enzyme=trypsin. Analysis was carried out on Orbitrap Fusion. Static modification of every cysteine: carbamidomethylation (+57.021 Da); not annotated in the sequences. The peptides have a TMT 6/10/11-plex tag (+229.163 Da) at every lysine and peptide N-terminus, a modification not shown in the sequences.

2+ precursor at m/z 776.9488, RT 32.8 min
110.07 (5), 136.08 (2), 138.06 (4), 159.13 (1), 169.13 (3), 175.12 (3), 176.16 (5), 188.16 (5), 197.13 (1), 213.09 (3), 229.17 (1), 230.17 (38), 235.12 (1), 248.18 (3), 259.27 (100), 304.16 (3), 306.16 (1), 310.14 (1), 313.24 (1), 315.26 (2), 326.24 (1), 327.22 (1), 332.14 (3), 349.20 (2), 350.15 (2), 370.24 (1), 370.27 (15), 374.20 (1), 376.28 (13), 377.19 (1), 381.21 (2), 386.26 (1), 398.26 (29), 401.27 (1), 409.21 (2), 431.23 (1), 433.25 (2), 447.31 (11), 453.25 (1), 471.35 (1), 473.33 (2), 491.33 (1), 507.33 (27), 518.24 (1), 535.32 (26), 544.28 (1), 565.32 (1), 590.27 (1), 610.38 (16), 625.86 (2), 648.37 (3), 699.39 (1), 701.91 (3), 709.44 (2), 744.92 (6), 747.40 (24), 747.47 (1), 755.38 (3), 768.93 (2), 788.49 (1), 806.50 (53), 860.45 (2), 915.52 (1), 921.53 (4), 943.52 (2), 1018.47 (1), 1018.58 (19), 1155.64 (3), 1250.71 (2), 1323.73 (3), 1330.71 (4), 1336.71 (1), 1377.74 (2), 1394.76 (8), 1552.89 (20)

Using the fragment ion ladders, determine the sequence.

The precursor is at m/z 776.9488, its charge is 2+, and its neutral mass is 1551.883 Da.

The y-ion series, read from the C-terminus, with a start of 19.018 (water plus a proton):
y1 376.28: +357.26 = K(+229.16)
y2 447.31: +71.03 = A
y3 610.38: +163.07 = Y
y4 709.44: +99.06 = V
y5 806.50: +97.06 = P
y6 921.53: +115.03 = D
y7 1018.58: +97.05 = P
y8 1155.64: +137.06 = H
MH+ - last y ion: 397.25 = possibly A + P, after taking off the terminal +229.16

From the N-terminus, the b series, with one proton (1.007) as its origin:
b1 327.22: +326.21 = P with the terminal +229.16
b2 398.26: +71.04 = A
b3 535.32: +137.06 = H
b5 747.40: +212.08 = possibly D + P
b7 943.52: +196.12 = possibly P + V
From: last b ion; to: whole peptide (MH+ - H2O); difference: 591.36 = a stretch of undetermined residues

Sequence matched: PAHPDPVYAK (theoretical mass 1551.882 Da).

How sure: 99%
Peak annotations:
376.28  y1
447.31  y2
610.38  y3
709.44  y4
806.50  y5
921.53  y6
1018.58  y7
1155.64  y8
327.22  b1
398.26  b2
535.32  b3
747.40  b5
374.20  b5++
943.52  b7
370.27  a2
507.33  a3
915.52  a7
1552.89  precursor
169.13  int. PV-CO
197.13  int. PV
213.09  int. PD
235.12  int. HP
306.16  int. AHP
310.14  int. PDP
350.15  int. HPD
409.21  int. PDPV
431.23  int. PVYA
110.07  imm H
136.08  imm Y
230.17  cleaved tag